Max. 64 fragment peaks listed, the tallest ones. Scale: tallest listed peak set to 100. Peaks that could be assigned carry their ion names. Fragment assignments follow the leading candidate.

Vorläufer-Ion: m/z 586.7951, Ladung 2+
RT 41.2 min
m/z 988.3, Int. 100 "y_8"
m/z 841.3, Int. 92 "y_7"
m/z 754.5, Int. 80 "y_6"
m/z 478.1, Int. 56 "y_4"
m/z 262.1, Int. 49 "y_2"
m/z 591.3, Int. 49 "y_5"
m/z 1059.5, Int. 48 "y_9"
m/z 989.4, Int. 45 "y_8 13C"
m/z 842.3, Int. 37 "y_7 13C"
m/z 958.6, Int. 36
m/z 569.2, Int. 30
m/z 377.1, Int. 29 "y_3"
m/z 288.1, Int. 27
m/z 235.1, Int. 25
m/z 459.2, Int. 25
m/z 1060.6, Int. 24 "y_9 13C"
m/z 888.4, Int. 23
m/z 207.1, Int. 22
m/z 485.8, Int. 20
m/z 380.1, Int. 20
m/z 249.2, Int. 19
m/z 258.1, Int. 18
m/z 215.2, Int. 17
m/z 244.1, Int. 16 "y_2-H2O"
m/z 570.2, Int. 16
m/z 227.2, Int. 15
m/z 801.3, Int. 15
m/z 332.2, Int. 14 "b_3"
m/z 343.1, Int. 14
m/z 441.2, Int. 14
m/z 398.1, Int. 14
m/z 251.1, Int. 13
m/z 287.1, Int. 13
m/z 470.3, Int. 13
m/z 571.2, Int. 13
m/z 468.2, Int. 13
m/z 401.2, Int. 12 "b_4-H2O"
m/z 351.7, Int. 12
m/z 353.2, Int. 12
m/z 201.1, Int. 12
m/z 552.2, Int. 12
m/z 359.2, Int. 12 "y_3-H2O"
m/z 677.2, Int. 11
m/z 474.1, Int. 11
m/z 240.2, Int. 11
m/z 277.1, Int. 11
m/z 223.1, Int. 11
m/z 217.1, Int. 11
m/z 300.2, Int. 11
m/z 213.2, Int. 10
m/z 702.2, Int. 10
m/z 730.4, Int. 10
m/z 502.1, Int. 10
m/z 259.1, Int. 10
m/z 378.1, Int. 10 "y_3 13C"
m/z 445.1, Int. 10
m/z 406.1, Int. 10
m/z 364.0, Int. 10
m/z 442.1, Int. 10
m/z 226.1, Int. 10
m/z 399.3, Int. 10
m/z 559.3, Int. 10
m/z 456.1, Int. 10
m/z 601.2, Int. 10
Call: LAFSYLTDDK
Match confidence: confident, 99%
Modified residues: none | Molecular formula: C54H81N11O18 | Calculated monoisotopic mass: 1171.5761 Da | Error: -0.4 ppm | Bonds covered: 8 of 9 | Protein: Phosphate-binding protein PstS (pstS, P46338) | Protein positions: 213-222 | Protein's organism: Bacillus subtilis

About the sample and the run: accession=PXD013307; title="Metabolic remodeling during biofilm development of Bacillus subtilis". The sample was prepared from Bacillus subtilis subsp. subtilis NCIB 3610 = ATCC 6051 = DSM 10. Protein digestion was performed with trypsin. Fragmentation type: HCD. The fragment scans are low resolution (about ±0.5 m/z).